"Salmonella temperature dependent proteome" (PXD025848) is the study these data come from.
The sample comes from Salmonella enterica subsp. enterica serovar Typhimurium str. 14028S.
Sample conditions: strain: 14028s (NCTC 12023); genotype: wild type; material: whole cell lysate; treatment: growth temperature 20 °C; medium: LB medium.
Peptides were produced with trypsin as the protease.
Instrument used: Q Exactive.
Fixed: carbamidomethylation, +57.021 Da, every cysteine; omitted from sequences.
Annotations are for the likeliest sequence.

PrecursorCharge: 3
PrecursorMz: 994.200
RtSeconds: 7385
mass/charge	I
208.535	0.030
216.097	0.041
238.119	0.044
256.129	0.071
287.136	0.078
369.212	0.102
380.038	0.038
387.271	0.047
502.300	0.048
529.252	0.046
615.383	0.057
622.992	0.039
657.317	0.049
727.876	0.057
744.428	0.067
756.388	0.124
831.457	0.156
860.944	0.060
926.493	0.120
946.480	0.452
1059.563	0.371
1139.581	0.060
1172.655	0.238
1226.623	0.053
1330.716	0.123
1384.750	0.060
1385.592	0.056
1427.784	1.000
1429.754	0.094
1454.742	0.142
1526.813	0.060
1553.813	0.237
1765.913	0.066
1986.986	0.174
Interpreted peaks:
  387.271 y3
  502.300 y4
  615.383 y5
  744.428 y6
  831.457 y7
  946.480 y8
  1059.563 y9
  1172.655 y10
  1330.716 y12
  1427.784 y13
  1526.813 y14
  216.097 b2
  287.136 b3
  529.252 b5
  1226.623 b12
  1454.742 b14
  727.876 b14 2+
  1553.813 b15
  926.493 y17-H2O 2+
  860.944 b17-NH3 2+
  238.119 PSA-H2O internal
  256.129 PSA internal
  369.212 PSAL internal
Proposed peptides:
* SQAIEGLVKANDIDVPSALIDSEIDVLR: confident, 99%
Mods: none
Molecular formula: C129H218N34O46
Share of listed intensity explained: 82%
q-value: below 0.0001
Residues the ladder does not order: S1-Q2, I4-E5, G6-D12, I13-D14, S17-A18, V26-R28